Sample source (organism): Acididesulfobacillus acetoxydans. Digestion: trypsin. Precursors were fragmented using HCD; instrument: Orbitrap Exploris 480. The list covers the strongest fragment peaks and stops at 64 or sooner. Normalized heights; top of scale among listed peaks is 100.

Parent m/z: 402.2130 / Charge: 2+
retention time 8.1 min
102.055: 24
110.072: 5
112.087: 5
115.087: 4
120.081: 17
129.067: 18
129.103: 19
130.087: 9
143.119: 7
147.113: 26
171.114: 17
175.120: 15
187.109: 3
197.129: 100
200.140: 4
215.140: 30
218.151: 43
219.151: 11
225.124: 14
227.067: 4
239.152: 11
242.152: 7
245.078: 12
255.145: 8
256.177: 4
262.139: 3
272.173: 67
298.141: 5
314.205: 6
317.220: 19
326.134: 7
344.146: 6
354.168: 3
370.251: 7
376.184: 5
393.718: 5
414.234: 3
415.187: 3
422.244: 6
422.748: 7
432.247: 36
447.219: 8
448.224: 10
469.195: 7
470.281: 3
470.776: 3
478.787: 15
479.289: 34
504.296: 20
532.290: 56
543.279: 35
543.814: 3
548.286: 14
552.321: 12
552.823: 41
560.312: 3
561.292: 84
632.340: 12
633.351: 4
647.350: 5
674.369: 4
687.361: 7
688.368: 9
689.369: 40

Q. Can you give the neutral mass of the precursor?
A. Neutral mass = 2 × (m/z − 1.00728) = 802.411 Da.

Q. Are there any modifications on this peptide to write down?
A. No, there is none to report.

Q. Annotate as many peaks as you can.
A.
m/z 102.055: a1
m/z 129.103: y1-H2O
m/z 130.087: y1-NH3
m/z 147.113: y1
m/z 200.140: y2-H2O
m/z 215.140: a2
m/z 218.151: y2
m/z 225.124: b2-H2O
m/z 317.220: y3
m/z 326.134: EDV-H2O internal
m/z 344.146: EDV internal
m/z 354.168: b3-H2O
m/z 414.234: y4-H2O
m/z 415.187: EDVA internal
m/z 432.247: y4
m/z 469.195: b4-H2O
m/z 543.279: y5-H2O
m/z 561.292: y5
m/z 674.369: y6

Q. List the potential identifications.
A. EIEDVAK
ID confidence: 99%
Likely co-fragmented peptide: LGALANDK (2+, m/z 401.23): b2 171.114, b3 242.152, y2 262.139, y3 376.184, y4 447.219, y7 688.368